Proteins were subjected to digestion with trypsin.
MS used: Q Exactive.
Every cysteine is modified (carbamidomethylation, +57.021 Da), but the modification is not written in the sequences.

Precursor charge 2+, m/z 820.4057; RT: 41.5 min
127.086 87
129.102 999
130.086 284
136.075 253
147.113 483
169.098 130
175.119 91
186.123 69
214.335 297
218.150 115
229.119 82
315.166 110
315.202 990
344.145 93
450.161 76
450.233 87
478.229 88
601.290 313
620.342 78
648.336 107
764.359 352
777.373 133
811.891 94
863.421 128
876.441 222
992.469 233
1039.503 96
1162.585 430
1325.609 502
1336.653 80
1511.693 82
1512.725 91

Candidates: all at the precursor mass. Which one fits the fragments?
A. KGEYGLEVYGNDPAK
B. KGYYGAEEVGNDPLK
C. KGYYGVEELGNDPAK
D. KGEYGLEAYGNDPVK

It's A: KGEYGLEVYGNDPAK. Tally of matched b and y ions: 17 for A, 3 for B, 8 for C and 10 for D.

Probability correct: 99%
Ions assigned: 129.10 y1-H2O, 130.09 y1-NH3, 136.08 immonium Y, 147.11 y1, 169.10 b2-NH3, 186.12 b2, 218.15 y2, 229.12 int. EV, 315.17 b3, 315.20 y3, 450.16 int. YGND, 450.23 a4, 478.23 b4, 601.29 y6, 620.34 a6, 648.34 b6, 764.36 y7, 777.37 b7, 811.89 precursor-NH3^2+, 863.42 y8, 876.44 b8, 992.47 y9, 1039.50 b9, 1162.59 y11, 1325.61 b12, 1511.69 y14